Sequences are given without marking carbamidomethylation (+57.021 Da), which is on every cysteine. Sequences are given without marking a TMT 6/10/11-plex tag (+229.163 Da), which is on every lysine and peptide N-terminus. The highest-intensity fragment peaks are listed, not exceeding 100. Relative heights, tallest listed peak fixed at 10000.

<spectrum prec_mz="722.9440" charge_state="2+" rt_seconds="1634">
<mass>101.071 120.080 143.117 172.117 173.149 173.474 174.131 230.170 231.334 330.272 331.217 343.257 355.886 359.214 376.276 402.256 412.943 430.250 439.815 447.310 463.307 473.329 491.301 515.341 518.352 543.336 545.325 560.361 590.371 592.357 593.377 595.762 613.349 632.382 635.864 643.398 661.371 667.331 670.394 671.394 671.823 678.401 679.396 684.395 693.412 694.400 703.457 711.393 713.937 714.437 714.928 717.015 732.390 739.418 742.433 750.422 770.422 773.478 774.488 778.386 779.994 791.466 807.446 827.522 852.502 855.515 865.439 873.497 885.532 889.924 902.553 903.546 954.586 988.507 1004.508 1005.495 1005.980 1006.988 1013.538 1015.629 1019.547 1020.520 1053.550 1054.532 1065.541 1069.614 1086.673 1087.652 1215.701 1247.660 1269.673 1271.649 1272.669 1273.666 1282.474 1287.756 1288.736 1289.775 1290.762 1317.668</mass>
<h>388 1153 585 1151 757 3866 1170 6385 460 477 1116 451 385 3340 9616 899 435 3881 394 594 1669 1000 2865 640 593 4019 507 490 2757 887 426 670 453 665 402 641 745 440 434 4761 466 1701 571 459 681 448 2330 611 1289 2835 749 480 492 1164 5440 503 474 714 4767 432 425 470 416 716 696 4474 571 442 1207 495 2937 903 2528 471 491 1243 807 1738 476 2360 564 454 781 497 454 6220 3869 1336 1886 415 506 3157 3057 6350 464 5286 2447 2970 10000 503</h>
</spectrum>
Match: EALQALVDK 0.99
PTMs: only the fixed ones | Molecular formula: C59[13C]8H115N13[15N]2O19 | Calculated mass: 1443.8703 Da | Matched intensity: 50% | Measured neutral mass: 1443.873 Da
Peaks accounted for: Q immonium at 101.071, tag ion at 230.170, a1 at 331.217, b1 at 359.214, y1 at 376.276, a2 at 402.256, b2 at 430.250, y2 at 491.301, a3 at 515.341, b3 at 543.336, y3 at 590.371, a4 at 643.398, b4 at 671.394, y4 at 703.457, prec-18^2 at 713.937, prec-17^2 at 714.437, b5 at 742.433, y5 at 774.488, a6 at 827.522, b6 at 855.515, y6-17 at 885.532, y6 at 902.553, b7 at 954.586, y7 at 1015.629, b8 at 1069.614, y8 at 1086.673

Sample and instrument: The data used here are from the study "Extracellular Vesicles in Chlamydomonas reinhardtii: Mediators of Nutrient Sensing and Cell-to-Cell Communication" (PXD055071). The sample comes from Chlamydomonas reinhardtii. Sample conditions: material: extracellular vesicles from culture medium. Protease: trypsin. Spectra were recorded on Orbitrap Fusion using HCD fragmentation.